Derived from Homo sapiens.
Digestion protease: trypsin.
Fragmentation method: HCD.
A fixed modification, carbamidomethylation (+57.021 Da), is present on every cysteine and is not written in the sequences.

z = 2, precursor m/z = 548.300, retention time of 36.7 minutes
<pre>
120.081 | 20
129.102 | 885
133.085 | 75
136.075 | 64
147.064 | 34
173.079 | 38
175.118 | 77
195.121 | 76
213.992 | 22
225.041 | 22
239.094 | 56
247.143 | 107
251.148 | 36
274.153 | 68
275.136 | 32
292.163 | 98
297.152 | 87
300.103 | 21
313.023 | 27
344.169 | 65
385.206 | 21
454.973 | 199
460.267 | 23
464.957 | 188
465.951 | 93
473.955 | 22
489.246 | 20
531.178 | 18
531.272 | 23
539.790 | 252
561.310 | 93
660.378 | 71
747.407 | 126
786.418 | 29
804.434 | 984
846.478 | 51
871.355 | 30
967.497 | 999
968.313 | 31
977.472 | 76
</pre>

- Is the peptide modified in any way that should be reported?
  No reportable modification.

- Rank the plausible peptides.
  KYGSVTVWR, 0.99

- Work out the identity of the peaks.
  136.075: imm Y | 175.118: y_1 | 274.153: b_2-H2O | 275.136: b_2-NH3 | 292.163: b_2 | 344.169: y_2-NH3 | 460.267: y_3 | 539.790: prec-NH3^2 | 561.310: y_4 | 660.378: y_5 | 747.407: y_6 | 786.418: y_7-H2O | 804.434: y_7 | 967.497: y_8

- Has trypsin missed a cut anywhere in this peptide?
  Missed sites: 1, after K1.